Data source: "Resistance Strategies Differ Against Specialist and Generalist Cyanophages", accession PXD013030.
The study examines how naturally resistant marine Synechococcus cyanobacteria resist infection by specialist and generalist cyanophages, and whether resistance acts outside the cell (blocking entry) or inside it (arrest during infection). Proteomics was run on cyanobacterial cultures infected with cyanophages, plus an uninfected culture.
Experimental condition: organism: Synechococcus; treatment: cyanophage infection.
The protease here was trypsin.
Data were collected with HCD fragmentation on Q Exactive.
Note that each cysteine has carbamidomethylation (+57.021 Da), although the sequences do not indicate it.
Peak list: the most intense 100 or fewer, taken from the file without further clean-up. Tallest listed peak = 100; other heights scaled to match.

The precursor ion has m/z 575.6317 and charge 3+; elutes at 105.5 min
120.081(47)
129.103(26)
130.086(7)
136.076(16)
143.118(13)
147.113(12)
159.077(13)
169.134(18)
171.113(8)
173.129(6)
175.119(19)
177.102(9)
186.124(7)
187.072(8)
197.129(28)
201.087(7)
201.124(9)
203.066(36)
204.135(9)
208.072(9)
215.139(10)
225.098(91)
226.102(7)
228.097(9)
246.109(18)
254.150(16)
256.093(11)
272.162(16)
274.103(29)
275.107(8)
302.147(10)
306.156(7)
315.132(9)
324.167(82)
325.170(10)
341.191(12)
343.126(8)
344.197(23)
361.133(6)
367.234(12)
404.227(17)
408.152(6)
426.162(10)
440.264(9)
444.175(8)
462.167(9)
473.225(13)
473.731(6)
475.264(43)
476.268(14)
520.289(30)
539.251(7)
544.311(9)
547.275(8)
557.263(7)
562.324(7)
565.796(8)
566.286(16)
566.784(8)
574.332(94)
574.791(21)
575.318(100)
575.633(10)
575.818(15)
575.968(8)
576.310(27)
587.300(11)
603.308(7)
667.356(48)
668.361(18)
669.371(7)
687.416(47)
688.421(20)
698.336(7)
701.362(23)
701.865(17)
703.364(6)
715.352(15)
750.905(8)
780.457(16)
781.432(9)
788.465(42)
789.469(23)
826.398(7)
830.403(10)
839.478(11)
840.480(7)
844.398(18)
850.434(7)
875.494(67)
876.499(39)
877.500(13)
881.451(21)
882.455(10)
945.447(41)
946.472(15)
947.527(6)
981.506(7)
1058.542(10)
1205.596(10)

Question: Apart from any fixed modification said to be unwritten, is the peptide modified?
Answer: Yes, the following: oxidation on M11.

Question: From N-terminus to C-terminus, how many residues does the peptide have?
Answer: 15 residues.

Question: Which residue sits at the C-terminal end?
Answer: Residue: lysine (K).

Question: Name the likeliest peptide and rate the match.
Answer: SHVPVFITEQM(ox)VGHK
ID confidence: 0.99
Not ruled out: none

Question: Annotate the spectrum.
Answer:
mz,ion
225.098,b2
324.167,b3
667.356,b6
120.081,imm. F
945.447,y8
520.289,b5
129.103,y1-H2O
701.362,y12++
344.197,internal PVF
881.451,y8-CH4SO
844.398,y7
668.361,b6 isotope
701.865,y12++ isotope
715.352,y6
473.225,y8++
341.191,y3
147.113,y1
587.300,y5
575.633,prec+++
325.170,b3 isotope
1205.596,y10
882.455,y8-CH4SO isotope
1058.542,y9
440.264,y4
750.905,y13++
575.968,prec+++ isotope
306.156,b3-H2O
826.398,y7-H2O
226.102,b2 isotope
130.086,y1-NH3
698.336,y6-NH3
603.308,y10++
473.731,y8++ isotope

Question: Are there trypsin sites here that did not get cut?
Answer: There are none.

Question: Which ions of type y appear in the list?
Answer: y1, y3, y4, y5, y6, y7, y8, y9, y10, y12 and y13.

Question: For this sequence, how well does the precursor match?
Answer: The error is +1.0 ppm relative to the theoretical m/z of 575.6311.